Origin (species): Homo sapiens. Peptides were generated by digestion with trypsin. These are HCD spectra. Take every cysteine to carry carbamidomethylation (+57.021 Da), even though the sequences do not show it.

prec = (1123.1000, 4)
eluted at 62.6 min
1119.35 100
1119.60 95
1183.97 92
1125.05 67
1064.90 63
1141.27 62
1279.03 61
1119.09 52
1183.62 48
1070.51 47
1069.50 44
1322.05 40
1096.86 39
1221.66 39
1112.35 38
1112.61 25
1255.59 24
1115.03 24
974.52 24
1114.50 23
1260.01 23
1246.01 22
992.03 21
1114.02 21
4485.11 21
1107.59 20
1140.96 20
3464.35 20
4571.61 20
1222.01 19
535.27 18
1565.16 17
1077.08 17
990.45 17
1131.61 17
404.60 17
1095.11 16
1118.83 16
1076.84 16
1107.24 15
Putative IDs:
1. [Acetyl]-LQQLQSSIKQLEIRLCVTIQEANQLRTENTHLEKQTR: 0.60
Peak annotations:
m/z 1141.27: y28^3
m/z 1183.97: y29^3
m/z 1221.66: y30^3
m/z 1118.83: parent-NH3^4
m/z 1119.09: parent-NH3^4 13C
m/z 1119.35: parent-NH3^4 13C2
m/z 1119.60: parent-NH3^4 13C3